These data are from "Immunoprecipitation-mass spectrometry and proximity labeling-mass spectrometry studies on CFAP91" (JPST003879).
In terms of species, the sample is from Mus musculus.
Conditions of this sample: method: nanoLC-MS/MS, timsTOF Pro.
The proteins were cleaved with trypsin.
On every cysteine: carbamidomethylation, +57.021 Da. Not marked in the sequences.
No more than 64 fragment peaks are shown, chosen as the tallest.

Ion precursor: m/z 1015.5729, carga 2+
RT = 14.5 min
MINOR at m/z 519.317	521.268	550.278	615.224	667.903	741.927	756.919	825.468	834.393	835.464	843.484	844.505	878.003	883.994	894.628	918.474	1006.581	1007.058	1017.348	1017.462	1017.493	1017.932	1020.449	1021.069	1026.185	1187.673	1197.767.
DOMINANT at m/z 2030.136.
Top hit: FSQSVFHLKLPQVLSATK
How sure: 60%
Neutral mass: 2029.131 Da
Labelled peaks: 519.317 [y5], 667.903 [y12(2+)], 825.468 [y8-H2O], 843.484 [y8], 1006.581 [p-H2O(2+)], 1007.058 [p-NH3(2+)], 1187.673 [b10], 1197.767 [y11]